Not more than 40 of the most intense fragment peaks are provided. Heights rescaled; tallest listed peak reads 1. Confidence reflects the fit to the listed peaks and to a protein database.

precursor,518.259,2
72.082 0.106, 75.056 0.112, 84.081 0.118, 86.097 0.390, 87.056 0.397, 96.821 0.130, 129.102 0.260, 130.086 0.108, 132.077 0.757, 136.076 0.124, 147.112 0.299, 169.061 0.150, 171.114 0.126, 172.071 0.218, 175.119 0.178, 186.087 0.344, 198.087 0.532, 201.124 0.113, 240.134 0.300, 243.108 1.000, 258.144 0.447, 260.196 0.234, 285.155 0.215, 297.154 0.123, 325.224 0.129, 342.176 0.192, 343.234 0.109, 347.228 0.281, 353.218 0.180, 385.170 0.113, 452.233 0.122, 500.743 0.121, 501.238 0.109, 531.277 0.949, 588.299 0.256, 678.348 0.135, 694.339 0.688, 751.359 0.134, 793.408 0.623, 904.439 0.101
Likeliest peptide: [Carbamidomethyl]-GQVYPTGEK, 75%
Fragment ions:
72.082	imm. V
84.081	imm. K-NH3
87.056	a1
129.102	y1-H2O
130.086	y1-NH3
136.076	imm. Y
147.112	y1
243.108	b2
258.144	y2-H2O
342.176	b3
385.170	internal PTGE
452.233	y8-H2O 2+
531.277	y5
694.339	y6
793.408	y7
904.439	y8-NH3

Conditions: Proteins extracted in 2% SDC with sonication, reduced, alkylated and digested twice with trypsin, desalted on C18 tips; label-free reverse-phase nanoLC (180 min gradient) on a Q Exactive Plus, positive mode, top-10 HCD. The sample: organism: Synechococcus; treatment: cyanophage infection. Protease for the digest: trypsin. Fragmentation used: HCD.